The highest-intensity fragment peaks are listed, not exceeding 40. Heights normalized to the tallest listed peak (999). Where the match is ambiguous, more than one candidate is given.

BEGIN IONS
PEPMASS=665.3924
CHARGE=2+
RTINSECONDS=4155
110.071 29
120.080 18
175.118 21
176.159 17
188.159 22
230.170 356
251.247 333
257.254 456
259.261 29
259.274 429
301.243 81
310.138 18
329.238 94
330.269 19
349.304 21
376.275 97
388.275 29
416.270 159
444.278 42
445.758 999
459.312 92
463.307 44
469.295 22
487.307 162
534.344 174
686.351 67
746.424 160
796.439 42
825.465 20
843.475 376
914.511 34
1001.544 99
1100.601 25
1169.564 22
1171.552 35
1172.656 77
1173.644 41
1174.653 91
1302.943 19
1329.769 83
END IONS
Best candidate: [TMT6plex]-VSAPPDASK[TMT6plex]
Chance of being right: 99%
PTMs: a TMT 6/10/11-plex tag on the N-terminus and a TMT 6/10/11-plex tag on K9 | Monoisotopic mass: 1328.7706 Da | Share of listed intensity explained: 43% | Cleavages seen: 7 of 8 | Protein: Filamin (MGAL_10B000650, A0A8B6DL76) | Measured neutral mass: 1328.770 Da | Residues whose order the peaks leave open: P5-D6
Labelled peaks:
376.28  y1 +K[TMT6plex]
463.31  y2 +S
534.34  y3 +A
746.42  y5 +PD
843.48  y6 +P
914.51  y7 +A
1001.54  y8 +S
329.24  b1 +[TMT6plex]-V
416.27  b2 +S
487.31  b3 +A
796.44  b6 +PPD
825.47  y6-H2O
469.30  b3-H2O
301.24  a1
388.28  a2
459.31  a3
1329.77  parent
310.14  int(PPD)
230.17  cleaved tag

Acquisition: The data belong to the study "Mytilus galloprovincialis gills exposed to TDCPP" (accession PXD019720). organism=Mytilus galloprovincialis. Digestion: trypsin. Spectra were acquired on LTQ Orbitrap Elite.